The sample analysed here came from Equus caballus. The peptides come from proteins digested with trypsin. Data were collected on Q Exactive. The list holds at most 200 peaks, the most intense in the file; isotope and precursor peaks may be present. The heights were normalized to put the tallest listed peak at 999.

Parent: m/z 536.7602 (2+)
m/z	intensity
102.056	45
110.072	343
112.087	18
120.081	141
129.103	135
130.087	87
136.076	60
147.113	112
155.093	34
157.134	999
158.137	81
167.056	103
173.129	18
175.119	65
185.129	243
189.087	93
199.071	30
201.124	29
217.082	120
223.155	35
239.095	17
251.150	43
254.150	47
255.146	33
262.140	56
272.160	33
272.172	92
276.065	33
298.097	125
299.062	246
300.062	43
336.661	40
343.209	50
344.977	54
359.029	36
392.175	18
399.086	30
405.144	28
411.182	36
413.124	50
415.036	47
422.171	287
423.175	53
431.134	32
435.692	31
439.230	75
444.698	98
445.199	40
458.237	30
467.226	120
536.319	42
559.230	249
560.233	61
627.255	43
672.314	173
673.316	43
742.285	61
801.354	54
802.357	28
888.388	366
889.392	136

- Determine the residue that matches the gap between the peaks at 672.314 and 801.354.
  The residue matching the gap of 129.040 is glutamate (E), residue mass 129.043.

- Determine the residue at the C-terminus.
  K (lysine).

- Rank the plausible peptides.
  ALSELHC(cam)DK (confidence 0.99)

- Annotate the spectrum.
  {"157.134": "a2", "888.388": "y7", "110.072": "imm(H)", "422.171": "y3", "559.230": "y4", "185.129": "b2", "672.314": "y5", "889.392": "y7 M+1", "129.103": "y1-H2O", "298.097": "internal HC(cam)", "217.082": "internal SE", "467.226": "internal SELH", "147.113": "y1", "444.698": "y7++", "189.087": "internal SE-CO", "130.087": "y1-NH3", "158.137": "a2 M+1", "560.233": "y4 M+1", "262.140": "y2", "801.354": "y6", "423.175": "y3 M+1", "413.124": "internal HC(cam)D", "254.150": "b3-H2O", "102.056": "imm(E)", "673.316": "y5 M+1", "251.150": "internal LH", "445.199": "y7++ M+1", "336.661": "y5++", "411.182": "internal LHC(cam)", "223.155": "internal LH-CO", "276.065": "internal C(cam)D", "272.160": "b3", "435.692": "y7-H2O++", "199.071": "internal SE-H2O", "201.124": "internal LS", "405.144": "y3-NH3", "802.357": "y6 M+1", "173.129": "internal LS-CO", "392.175": "y6-H2O++"}

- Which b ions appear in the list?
  b2 and b3.

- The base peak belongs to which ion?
  The peak at m/z 157.134 is a2: the first 2 residues (AL), charge 1+, minus CO.

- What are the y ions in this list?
  y1, y2, y3, y4, y5, y6 and y7.